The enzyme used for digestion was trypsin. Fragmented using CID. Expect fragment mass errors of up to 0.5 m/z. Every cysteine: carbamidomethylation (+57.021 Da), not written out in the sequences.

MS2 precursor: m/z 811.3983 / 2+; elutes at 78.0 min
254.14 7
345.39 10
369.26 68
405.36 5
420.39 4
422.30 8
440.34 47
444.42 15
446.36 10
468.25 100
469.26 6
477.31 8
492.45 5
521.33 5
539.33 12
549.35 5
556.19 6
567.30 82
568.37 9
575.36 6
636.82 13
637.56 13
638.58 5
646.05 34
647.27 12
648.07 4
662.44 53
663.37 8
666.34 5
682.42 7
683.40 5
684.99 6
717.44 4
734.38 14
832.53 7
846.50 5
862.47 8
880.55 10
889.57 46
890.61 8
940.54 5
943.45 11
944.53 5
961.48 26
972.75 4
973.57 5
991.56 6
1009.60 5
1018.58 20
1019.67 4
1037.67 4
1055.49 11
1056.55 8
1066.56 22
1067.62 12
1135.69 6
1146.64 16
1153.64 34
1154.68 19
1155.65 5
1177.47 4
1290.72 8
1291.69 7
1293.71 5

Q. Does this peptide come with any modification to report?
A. Yes. What should be reported: oxidation on M2.

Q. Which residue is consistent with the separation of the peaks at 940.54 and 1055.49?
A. Measured gap 114.95 versus residue mass 115.03: a match to aspartate (D).

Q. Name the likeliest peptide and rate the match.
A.
* AM[+15.9949]LHSGEVVDFSSVK	0.99

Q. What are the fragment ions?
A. y5 at 567.30 | y12++ at 646.05 | y11 at 1153.64 | y10 at 1066.56 | y11 isotope at 1154.68 | y10 isotope at 1067.62 | b10 at 1055.49 | y8 at 880.55 | y5 isotope at 568.37 | y8-H2O at 862.47 | b10 isotope at 1056.55 | y12 at 1290.72 | y6 at 682.42 | y12 isotope at 1291.69 | b4 at 469.26 | y9-H2O at 991.56 | y11-H2O at 1135.69 | b5 at 556.19 | y5-H2O at 549.35 | b9 at 940.54 | y9 at 1009.60 | y4 at 420.39